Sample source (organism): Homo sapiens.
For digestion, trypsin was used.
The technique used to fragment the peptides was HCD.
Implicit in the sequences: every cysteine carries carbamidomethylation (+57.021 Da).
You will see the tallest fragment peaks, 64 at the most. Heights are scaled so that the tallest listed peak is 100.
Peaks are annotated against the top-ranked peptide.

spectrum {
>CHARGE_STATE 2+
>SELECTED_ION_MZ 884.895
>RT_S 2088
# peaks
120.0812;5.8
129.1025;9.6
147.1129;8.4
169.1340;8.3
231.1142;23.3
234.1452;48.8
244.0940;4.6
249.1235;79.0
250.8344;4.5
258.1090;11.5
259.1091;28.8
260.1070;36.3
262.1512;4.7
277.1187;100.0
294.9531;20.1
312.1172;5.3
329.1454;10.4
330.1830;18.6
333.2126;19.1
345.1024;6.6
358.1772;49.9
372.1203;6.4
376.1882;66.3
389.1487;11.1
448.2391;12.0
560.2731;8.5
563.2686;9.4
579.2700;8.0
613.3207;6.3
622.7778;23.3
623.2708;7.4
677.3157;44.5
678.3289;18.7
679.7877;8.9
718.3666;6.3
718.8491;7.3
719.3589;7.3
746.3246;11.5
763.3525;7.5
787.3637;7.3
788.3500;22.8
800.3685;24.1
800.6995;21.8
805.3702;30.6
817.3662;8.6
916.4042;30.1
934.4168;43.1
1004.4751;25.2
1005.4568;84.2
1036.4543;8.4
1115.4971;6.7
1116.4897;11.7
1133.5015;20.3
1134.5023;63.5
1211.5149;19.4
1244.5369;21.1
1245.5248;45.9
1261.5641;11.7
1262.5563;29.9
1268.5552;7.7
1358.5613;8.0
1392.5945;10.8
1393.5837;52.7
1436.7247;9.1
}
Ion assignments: b2+ at 277.1187, y9+ at 1005.4568, a2+ at 249.1235, b3+ at 376.1882, y10+ at 1134.5023, y12+ at 1393.5837, b3-H2O+ at 358.1772, y2+ at 234.1452, y11-NH3+ at 1245.5248, y6+ at 677.3157, y8+ at 934.4168, internal MQ at 260.1070, y7+ at 805.3702, y8-H2O+ at 916.4042, y11+ at 1262.5563, b2-H2O+ at 259.1091, y11-H2O++ at 622.7778, y7-NH3+ at 788.3500, y11-H2O+ at 1244.5369, y3+ at 333.2126, y4+ at 448.2391, y10-H2O+ at 1116.4897, internal QE at 258.1090, b6-H2O+ at 746.3246, internal MQE at 389.1487, internal QEA at 329.1454, y1-H2O+ at 129.1025, y5+ at 563.2686, b7-H2O+ at 817.3662, y1+ at 147.1129, y11-NH3++ at 623.2708, y7-H2O+ at 787.3637, internal NDD at 345.1024, imm F at 120.0812
Assignment: EFVMQEAQ(+0.98)QNDDVSK (confidence 99%)
Monoisotopic mass: 1767.7621 Da | Source protein: Serine/threonine-protein phosphatase 4 regulatory subunit 3A (PPP4R3A, Q6IN85) | Position in protein: 398-412 | Measured neutral mass: 1767.775 Da | Order not fixed by the main ion series: E1-F2